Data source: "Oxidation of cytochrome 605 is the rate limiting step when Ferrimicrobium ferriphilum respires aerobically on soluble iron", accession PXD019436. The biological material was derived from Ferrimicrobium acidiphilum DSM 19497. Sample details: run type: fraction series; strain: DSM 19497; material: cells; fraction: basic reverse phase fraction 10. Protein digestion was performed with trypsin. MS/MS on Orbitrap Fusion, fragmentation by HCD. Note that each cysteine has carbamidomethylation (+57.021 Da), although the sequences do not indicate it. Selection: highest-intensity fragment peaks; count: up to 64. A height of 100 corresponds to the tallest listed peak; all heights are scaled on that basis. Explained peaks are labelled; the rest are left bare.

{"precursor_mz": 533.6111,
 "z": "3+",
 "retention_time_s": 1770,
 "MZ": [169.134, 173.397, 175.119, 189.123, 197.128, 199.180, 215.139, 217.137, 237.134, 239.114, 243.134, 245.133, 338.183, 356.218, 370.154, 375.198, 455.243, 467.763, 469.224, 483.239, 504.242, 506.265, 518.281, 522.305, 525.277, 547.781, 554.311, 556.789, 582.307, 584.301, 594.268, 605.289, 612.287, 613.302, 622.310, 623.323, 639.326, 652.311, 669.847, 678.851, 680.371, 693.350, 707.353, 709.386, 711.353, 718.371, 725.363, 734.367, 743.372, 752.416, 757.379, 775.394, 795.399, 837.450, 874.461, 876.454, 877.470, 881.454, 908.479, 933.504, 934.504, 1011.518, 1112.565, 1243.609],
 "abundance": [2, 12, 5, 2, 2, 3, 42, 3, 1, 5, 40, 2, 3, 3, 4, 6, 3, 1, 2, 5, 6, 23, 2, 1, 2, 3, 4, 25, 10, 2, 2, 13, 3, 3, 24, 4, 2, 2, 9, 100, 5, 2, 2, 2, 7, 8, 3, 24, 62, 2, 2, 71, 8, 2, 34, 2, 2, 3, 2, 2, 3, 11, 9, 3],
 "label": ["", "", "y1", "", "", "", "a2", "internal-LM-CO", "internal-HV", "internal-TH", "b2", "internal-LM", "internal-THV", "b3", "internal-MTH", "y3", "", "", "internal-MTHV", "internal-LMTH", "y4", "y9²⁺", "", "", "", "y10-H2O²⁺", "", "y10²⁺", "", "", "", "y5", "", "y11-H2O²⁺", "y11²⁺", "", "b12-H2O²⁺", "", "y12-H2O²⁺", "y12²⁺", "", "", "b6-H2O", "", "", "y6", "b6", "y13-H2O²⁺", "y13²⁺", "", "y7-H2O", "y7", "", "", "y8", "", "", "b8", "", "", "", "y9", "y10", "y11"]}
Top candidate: IELMTHVGLTEAER (confidence 99%)
Share of listed intensity explained: 86% | Bond coverage: 12 of 13 | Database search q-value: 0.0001 | Taxon: Ferrimicrobium acidiphilum | Observed mass: 1597.811 Da